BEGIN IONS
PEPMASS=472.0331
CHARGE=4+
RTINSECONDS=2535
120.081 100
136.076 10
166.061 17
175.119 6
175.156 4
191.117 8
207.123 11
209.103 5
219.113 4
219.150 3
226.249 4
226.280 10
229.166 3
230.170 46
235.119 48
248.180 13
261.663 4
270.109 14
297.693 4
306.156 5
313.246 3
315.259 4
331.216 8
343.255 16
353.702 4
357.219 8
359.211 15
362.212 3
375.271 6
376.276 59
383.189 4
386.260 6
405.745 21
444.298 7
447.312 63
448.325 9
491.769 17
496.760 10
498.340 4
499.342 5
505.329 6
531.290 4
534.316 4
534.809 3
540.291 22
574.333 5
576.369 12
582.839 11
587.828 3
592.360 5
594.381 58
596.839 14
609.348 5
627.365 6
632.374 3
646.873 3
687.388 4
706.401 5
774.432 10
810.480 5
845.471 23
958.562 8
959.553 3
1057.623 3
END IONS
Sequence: PHAFK(tmt)PGDLVFAK(tmt)
Confidence: secure
PTMs: a TMT 6/10/11-plex tag on K5 and a TMT 6/10/11-plex tag on K13
Molecular formula: C85[13C]8H143N19[15N]2O20
Share of listed intensity explained: 64%
Bonds covered: 8 of 12
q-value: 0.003
Source protein: Hepatoma-derived growth factor-related protein 2 (HDGFL2, Q7Z4V5)
Protein's organism: Homo sapiens
Observed mass: 1884.103 Da
Peak annotations: 120.081 is imm F | 447.312 is y2 | 376.276 is y1 | 594.381 is y3 | 235.119 is b2 | 230.170 is whole tag | 540.291 is b8²⁺ | 405.745 is b5²⁺ | 596.839 is b9²⁺ | 270.109 is internal PGD | 576.369 is y3-H2O | 207.123 is a2 | 191.117 is internal AF-CO | 627.365 is internal K(tmt)PGD | 505.329 is internal FK(tmt) | 306.156 is b3 | 209.103 is internal HA | 810.480 is b5 | 383.189 is internal PGDL | 297.693 is y3²⁺ | 219.113 is internal AF | 531.290 is b8-H2O²⁺ | 1057.623 is y8-H2O | 587.828 is b9-H2O²⁺

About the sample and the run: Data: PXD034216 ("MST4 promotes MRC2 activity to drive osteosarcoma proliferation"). Origin (species): Homo sapiens. Sample conditions: strain: SaOS-2; material: osteosarcoma cells; tmt mix: MST4 overexpression and empty vector control, three replicates each. For digestion, trypsin was used. Recorded with HCD fragmentation (instrument: Orbitrap Fusion).